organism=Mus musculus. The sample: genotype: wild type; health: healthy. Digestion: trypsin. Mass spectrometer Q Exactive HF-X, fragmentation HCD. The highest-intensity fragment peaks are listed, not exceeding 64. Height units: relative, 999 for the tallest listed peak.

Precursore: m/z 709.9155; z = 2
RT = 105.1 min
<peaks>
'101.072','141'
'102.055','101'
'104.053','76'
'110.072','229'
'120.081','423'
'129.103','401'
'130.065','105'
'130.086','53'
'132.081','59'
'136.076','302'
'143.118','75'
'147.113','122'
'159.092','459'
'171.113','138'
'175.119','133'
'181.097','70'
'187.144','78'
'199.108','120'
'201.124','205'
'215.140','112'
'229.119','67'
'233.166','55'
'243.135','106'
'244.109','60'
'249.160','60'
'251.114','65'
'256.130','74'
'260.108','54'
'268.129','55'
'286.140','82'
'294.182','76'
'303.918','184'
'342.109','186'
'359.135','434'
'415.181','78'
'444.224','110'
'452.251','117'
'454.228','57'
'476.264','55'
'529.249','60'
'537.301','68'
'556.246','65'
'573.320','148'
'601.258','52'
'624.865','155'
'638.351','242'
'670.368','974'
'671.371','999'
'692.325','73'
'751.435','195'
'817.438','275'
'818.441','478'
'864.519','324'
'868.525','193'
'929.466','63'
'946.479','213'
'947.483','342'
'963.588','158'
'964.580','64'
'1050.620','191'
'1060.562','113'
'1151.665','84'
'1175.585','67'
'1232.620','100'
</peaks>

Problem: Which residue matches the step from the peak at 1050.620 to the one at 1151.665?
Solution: Here the gap is 101.045, a match for threonine (T) with its residue mass of 101.048.

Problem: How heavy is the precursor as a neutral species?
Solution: The expression (m/z − 1.00728) × 2 evaluates to 1417.816 Da.

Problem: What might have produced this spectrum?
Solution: LGPTSVLLSVSAFK (secure)

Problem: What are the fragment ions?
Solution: 120.08 [imm. F]; 129.10 [y1-18]; 130.09 [y1-17]; 143.12 [a2]; 147.11 [y1]; 171.11 [b2]; 256.13 [internal GPT]; 268.13 [internal PTS-18]; 286.14 [internal PTS]; 294.18 [y2]; 452.25 [y4]; 537.30 [b6-18]; 624.87 [y12^2]; 638.35 [y6]; 751.44 [y7]; 864.52 [y8]; 963.59 [y9]; 1050.62 [y10]; 1151.67 [y11]
Likely co-fragmented peptide: WGDIEFPPPFGR (2+), giving 175.12 [y1]; 244.11 [b2]; 359.14 [b3]; 476.26 [y4]; 601.26 [b5]; 670.37 [y6]; 817.44 [y7]; 946.48 [y8]